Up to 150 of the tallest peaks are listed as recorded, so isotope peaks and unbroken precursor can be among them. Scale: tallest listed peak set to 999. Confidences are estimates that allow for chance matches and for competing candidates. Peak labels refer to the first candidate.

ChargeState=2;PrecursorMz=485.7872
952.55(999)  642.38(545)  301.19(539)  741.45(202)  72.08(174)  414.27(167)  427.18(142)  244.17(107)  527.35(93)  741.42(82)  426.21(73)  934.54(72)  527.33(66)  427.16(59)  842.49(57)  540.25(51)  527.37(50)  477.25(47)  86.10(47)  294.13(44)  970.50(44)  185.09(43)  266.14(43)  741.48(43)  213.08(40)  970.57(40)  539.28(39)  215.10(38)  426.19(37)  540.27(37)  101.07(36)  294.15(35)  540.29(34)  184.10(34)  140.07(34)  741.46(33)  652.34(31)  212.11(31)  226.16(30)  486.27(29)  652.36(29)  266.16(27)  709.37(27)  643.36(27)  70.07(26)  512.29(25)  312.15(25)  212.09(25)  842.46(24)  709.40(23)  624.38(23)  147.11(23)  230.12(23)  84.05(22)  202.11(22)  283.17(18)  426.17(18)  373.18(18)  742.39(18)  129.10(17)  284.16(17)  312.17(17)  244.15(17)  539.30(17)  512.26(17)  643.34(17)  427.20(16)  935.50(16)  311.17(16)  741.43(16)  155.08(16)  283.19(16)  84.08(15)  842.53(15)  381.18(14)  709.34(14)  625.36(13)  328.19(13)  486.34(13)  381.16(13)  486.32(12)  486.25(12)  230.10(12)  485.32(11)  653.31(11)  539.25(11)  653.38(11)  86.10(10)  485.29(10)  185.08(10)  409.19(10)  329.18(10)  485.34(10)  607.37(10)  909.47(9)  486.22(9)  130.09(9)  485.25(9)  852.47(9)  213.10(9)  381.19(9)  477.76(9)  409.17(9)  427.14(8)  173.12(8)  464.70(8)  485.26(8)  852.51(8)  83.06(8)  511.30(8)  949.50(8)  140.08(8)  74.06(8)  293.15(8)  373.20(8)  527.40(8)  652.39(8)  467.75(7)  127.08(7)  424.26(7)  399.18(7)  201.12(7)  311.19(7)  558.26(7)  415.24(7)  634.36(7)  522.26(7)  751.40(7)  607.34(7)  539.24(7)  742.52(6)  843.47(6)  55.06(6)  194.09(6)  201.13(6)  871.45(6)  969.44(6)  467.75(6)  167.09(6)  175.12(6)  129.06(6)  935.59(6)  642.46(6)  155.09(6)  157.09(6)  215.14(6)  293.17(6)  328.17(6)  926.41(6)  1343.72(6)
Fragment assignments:
  70.07 immonium P
  72.08 immonium V
  74.06 immonium T
  84.05 immonium Q-NH3
  84.08 immonium K-NH3
  86.10 immonium L/I
  101.07 a1
  129.10 y1-H2O
  130.09 y1-NH3
  147.11 y1
  202.11 a2
  213.08 b2-NH3
  215.10 int. VD
  226.16 y2-H2O
  230.12 b2
  244.17 y2
  283.17 y3-H2O
  284.16 y3-NH3
  301.19 y3
  311.17 b3-H2O
  312.15 b3-NH3
  328.19 int. VDL
  329.18 b3
  414.27 y4
  426.19 b4-H2O
  427.18 b4-NH3
  527.35 y5
  539.28 b5-H2O
  540.27 b5-NH3
  624.38 y6-H2O
  625.36 y6-NH3
  642.38 y6
  652.36 b6-H2O
  741.45 y7
  842.49 y8
Match: QTVDLIGPK
Estimated probability: 0.99
Alternative assignments: none
Calculated monoisotopic mass: 969.5495 Da
Error: +10.7 ppm
Protein match: Phosphate propanoyltransferase (pduL, A5VMA5)
Residues: 64-72
Taxon: Limosilactobacillus reuteri
Observed mass: 969.560 Da
Residues whose order the peaks leave open: none

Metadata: The sample: organism: Lactobacillus reuteri; strain: ATCC 23272; material: cell pellet; time: 60 h growth; medium: MRS broth, anaerobic. Digestion: trypsin. Recorded on TripleTOF 5600.